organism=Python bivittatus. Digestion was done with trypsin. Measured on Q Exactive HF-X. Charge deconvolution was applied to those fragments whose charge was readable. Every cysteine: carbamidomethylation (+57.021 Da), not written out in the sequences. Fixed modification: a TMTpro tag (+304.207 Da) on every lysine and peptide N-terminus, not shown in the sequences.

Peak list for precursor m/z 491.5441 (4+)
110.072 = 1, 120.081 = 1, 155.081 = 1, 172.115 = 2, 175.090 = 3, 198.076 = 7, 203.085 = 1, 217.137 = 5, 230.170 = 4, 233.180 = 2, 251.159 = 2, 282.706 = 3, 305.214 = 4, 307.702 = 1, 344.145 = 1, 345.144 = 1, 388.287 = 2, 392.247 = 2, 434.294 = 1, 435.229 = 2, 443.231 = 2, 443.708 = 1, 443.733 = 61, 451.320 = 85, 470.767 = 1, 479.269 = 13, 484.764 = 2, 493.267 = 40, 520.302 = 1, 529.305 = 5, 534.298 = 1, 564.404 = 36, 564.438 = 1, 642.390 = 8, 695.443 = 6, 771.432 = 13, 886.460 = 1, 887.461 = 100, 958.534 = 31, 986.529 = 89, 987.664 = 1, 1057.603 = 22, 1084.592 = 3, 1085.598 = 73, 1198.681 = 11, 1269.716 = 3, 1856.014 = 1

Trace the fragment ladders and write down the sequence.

Neutral precursor mass: 1962.147 Da, from m/z 491.5441 at charge 4+.

The y-ion series, read from the C-terminus, with a start of 19.018 (water plus a proton):
y1 451.320: +432.302 = K(+304.21)
y2 564.404: +113.084 = L/I
y3 695.443: +131.039 = M
Taking the last y ion from MH+ leaves 1267.71 = unidentified residues

b-ion ladder, read starting at the N-terminus, from a single proton (1.007):
b1 392.247: +391.240 = S with the terminal +304.21
b2 529.305: +137.058 = H
b3 642.390: +113.085 = L/I
b4 771.432: +129.042 = E
b5 886.460: +115.028 = D
b7 1084.592: +198.132 = tentatively V + V

From b 1084.592, y 695.443 and the neutral mass: 184.13 = maybe A + L/I; order not shown

Reading, N- to C-terminus: SHLED[198.132 Da][184.13 Da]MLK (unresolved stretches are given as masses). L stands for leucine or isoleucine, which have the same mass.

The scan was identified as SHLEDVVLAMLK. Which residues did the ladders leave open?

VV weighs 198.137, for the gap of 198.132.
LA weighs 184.121, for the gap of 184.13.
Total: 1962.147 Da calculated, 1962.147 Da from the precursor.

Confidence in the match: 99%
Fragment assignments:
451.320 y1
443.733 b5 2+
493.267 b6 2+
564.404 y2
771.432 b4
642.390 b3
695.443 y3
529.305 b2
305.214 cleaved tag
282.706 y2 2+
175.090 internal AM-CO
1084.592 b7
392.247 b1
110.072 Imm-H
886.460 b5
434.294 y1-NH3
203.085 internal AM
344.145 internal EDV